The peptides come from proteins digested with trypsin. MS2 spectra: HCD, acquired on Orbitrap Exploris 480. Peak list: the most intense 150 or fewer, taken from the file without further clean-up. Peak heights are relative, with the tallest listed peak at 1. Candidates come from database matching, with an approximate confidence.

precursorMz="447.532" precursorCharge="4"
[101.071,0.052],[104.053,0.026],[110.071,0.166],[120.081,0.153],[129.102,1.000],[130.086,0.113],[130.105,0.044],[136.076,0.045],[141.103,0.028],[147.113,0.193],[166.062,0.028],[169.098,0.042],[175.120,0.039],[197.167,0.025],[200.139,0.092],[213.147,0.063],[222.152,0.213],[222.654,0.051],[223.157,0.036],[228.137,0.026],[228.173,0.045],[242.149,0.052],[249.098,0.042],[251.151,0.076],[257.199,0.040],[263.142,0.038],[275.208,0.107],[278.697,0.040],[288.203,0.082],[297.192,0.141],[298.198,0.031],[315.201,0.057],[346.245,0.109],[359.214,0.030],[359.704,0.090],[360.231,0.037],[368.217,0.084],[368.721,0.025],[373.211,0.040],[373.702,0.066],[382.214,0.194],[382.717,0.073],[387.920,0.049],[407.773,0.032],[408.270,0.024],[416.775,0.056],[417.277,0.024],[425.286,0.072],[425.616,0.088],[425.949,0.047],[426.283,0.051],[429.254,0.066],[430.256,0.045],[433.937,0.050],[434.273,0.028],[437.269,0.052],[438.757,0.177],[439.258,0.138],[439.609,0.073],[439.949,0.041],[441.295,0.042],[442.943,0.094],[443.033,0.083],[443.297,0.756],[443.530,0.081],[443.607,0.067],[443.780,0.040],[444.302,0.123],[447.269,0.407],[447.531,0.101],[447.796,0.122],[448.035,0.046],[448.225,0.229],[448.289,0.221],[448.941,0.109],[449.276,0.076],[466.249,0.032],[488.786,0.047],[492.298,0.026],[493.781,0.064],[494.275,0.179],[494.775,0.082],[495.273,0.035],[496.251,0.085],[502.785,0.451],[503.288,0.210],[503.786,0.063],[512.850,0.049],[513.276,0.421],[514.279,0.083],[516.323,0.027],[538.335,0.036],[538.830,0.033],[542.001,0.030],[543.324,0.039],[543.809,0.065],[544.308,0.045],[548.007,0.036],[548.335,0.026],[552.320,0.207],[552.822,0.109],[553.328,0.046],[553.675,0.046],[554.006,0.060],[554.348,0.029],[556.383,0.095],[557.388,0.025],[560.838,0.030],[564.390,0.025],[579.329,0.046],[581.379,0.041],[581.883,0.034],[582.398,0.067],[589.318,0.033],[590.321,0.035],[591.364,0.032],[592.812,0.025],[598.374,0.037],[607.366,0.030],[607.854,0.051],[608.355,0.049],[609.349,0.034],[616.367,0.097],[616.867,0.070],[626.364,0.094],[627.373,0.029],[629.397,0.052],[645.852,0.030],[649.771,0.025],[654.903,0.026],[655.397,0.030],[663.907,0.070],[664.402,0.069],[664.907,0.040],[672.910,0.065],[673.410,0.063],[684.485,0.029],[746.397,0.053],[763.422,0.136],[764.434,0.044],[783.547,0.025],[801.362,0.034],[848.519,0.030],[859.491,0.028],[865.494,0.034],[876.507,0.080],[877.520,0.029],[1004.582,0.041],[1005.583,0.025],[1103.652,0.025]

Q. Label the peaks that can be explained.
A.
| m/z | ion |
|---|---|
| 147.113 | y1 +K |
| 275.208 | y2 +K |
| 346.245 | y3 +A |
| 443.297 | y4 +P |
| 222.152 | y4^2 |
| 556.383 | y5 +L |
| 278.697 | y5^2 |
| 684.485 | y6 +K |
| 783.547 | y7 +V |
| 512.850 | y9^2 +IQ |
| 581.379 | y10^2 +H |
| 387.920 | y10^3 |
| 425.616 | y11^3 +I |
| 242.149 | b2 +QL |
| 513.276 | b4 +RD |
| 626.364 | b5 +I |
| 763.422 | b6 +H |
| 382.214 | b6^2 |
| 876.507 | b7 +I |
| 438.757 | b7^2 |
| 502.785 | b8^2 +Q |
| 552.320 | b9^2 +V |
| 616.367 | b10^2 +K |
| 672.910 | b11^2 +L |
| 129.102 | y1-18 |
| 130.086 | y1-17 |
| 257.199 | y2-18 |
| 425.286 | y4-18 |
| 496.251 | b4-17 |
| 746.397 | b6-17 |
| 373.211 | b6-18^2 |
| 373.702 | b6-17^2 |
| 493.781 | b8-18^2 |
| 494.275 | b8-17^2 |
| 543.809 | b9-17^2 |
| 607.366 | b10-18^2 |
| 607.854 | b10-17^2 |
| 663.907 | b11-18^2 |
| 101.071 | a1 |
| 443.033 | p-18^4 |
| 447.531 | p^4 |
| 141.103 | PA-28 internal |
| 169.098 | PA internal |
| 200.139 | AK internal |
| 223.157 | IH-28 internal |
| 228.173 | VK internal |
| 251.151 | IH internal |
| 297.192 | PAK internal |
| 110.071 | imm. H |
| 130.105 | y1-18+i |
| 222.654 | y4^2+i |
| 298.198 | PAK internal+i |
| 382.717 | b6^2+i |
| 425.949 | y11^3+i |
| 426.283 | y11^3+2i |
| 439.258 | b7^2+i |
| 494.775 | b8-17^2+i |
| 495.273 | b8-17^2+2i |
| 503.288 | b8^2+i |
| 503.786 | b8^2+2i |
| 514.279 | b4+i |
| 544.308 | b9-17^2+i |
| 552.822 | b9^2+i |
| 553.328 | b9^2+2i |
| 557.388 | y5+i |
| 581.883 | y10^2+i |
| 608.355 | b10-17^2+i |
| 616.867 | b10^2+i |
| 627.373 | b5+i |
| 673.410 | b11^2+i |

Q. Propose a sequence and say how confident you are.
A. QLRDIHIQVKLPAKK (very high)

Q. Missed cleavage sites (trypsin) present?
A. Yes, 3; the enzyme did not cut after R3, K10 and K14.

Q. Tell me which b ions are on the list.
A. b2, b4, b5, b6, b7, b8, b9, b10 and b11.